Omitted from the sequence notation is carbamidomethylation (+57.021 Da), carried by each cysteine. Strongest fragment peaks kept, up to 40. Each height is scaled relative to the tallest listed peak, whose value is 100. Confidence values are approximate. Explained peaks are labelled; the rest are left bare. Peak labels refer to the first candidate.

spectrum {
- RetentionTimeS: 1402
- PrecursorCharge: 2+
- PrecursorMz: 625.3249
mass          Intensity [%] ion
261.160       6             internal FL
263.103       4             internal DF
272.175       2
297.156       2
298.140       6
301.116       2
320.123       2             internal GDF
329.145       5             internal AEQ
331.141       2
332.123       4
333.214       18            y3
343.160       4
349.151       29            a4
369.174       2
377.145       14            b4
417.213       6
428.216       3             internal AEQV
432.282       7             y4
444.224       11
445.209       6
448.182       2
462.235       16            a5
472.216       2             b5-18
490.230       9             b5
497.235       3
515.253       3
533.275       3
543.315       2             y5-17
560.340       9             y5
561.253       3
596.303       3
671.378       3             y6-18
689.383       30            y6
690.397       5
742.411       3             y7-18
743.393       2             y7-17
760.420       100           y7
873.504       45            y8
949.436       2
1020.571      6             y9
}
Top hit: GGDFLAEQVSVK, probability 99%
Modified residues: none | Formula: C55H88N14O19 | Precursor error: +0.2 ppm | Intensity explained: 81% | Cleavages seen: 7 of 11 | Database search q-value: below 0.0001 | Species: Myxococcus xanthus | Order taken from the database: G1-D3, S10-K12

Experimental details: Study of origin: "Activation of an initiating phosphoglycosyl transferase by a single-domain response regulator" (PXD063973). The specimen is from Myxococcus xanthus DK 1622. Recorded for this sample: strain: DK1622 background; material: cells. Digestion protease: trypsin. Instrument: Orbitrap Exploris 480, HCD.